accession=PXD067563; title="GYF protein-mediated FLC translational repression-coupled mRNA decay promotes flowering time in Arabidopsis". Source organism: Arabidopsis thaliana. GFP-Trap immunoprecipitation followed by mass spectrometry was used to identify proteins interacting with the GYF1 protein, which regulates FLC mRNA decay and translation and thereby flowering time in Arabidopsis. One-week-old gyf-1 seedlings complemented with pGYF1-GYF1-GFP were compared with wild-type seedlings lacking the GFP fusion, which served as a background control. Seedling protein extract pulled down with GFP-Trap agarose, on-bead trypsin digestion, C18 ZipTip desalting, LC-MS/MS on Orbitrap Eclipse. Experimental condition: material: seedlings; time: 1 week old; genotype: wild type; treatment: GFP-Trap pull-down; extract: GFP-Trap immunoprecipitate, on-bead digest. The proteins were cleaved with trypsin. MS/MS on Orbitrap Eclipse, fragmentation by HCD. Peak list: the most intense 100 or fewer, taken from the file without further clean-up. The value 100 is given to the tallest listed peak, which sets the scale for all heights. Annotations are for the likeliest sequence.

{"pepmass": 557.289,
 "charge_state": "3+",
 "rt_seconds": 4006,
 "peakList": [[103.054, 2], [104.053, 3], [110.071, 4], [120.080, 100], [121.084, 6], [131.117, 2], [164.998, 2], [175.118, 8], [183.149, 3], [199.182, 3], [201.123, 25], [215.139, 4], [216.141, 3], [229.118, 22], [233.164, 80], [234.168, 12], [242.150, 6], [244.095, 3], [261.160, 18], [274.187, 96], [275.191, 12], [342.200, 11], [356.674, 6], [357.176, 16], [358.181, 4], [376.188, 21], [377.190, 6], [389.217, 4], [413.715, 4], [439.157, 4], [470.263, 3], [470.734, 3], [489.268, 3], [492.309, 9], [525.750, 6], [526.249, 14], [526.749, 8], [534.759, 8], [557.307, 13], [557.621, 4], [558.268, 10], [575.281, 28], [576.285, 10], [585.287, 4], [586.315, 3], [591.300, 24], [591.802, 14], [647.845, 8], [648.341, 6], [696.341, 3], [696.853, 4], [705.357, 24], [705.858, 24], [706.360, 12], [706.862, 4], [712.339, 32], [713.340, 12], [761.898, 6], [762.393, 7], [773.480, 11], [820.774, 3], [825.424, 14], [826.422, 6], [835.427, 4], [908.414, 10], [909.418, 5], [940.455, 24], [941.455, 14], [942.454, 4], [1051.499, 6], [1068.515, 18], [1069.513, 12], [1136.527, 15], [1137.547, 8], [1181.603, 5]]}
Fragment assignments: imm H at 110.071, imm F at 120.080, imm F 13C at 121.084, y1 at 175.118, int(LD-28) at 201.123, int(LD) at 229.118, a2 at 233.164, a2 13C at 234.168, int(LQ) at 242.150, int(QD) at 244.095, b2 at 261.160, y2 at 274.187, y2 13C at 275.191, int(LDI) at 342.200, y6^2 at 356.674, int(LQD) at 357.176, int(LQD) 13C at 358.181, b3 at 376.188, b3 13C at 377.190, y3 at 389.217, int(HGED) at 439.157, int(DILQ) at 470.263, y8^2 at 470.734, b4 at 489.268, y9-18^2 at 525.750, y9-17^2 at 526.249, y9-17^2 13C at 526.749, y9^2 at 534.759, y5 at 575.281, y5 13C at 576.285, y10^2 at 591.300, y10^2 13C at 591.802, y11^2 at 647.845, y11^2 13C at 648.341, y12-18^2 at 696.341, y12-17^2 at 696.853, y12^2 at 705.357, y12^2 13C at 705.858, y12^2 13C2 at 706.360, y12^2 13C3 at 706.862, y6 at 712.339, y6 13C at 713.340, y13^2 at 761.898, y13^2 13C at 762.393, y7 at 825.424, y7 13C at 826.422, y8 at 940.455, y8 13C at 941.455, y8 13C2 at 942.454, y9-17 at 1051.499, y9 at 1068.515, y9 13C at 1069.513, y10 at 1181.603
Match: FLDILQDLHGEDVR [secure]
Molecular formula: C74H116N20O24; Intensity explained: 87%; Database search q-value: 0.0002; Residues whose order the peaks leave open: G10-E11